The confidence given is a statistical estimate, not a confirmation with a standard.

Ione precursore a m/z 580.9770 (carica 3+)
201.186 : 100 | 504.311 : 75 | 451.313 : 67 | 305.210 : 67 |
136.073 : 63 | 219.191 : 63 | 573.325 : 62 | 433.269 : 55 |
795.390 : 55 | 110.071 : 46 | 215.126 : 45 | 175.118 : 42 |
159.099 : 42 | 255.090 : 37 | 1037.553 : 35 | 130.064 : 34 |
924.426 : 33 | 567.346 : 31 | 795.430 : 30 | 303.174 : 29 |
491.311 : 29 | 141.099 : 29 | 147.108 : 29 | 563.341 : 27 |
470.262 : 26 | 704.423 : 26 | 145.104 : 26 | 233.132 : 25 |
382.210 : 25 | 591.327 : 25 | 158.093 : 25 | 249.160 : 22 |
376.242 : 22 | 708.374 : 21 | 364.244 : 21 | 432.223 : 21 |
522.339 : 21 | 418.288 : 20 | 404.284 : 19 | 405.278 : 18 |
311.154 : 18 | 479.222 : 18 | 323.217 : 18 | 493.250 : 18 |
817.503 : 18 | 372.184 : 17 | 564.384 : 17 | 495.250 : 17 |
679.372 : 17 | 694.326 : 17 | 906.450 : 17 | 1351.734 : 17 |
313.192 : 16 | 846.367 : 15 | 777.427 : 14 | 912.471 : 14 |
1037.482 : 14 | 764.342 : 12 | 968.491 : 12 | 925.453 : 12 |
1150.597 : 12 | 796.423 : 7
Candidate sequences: {"(+304.21)-QASILESYLEQR": "50%", "(+304.21)-QASIIESYLEQR": "50%"}
Neutral mass: 1739.909 Da
Peaks accounted for under the best match: 175.118 (y1), 303.174 (y2), 432.223 (y3), 708.374 (y5), 795.390 (y6), 924.426 (y7), 1150.597 (y9), 433.269 (b1), 504.311 (b2), 591.327 (b3), 704.423 (b4), 817.503 (b5), 158.093 (y1-NH3), 573.325 (b3-H2O), 405.278 (a1), 563.341 (a3), 136.073 (imm. Y), 305.210 (intact tag)

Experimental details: The sample was taken from Arachis hypogaea. Experimental condition: run type: fraction series; material: shell; extract: high-pH reversed-phase peptide fraction; itraq channels: mixed treatment conditions. Digest: trypsin. The instrument in this experiment was TripleTOF 5600.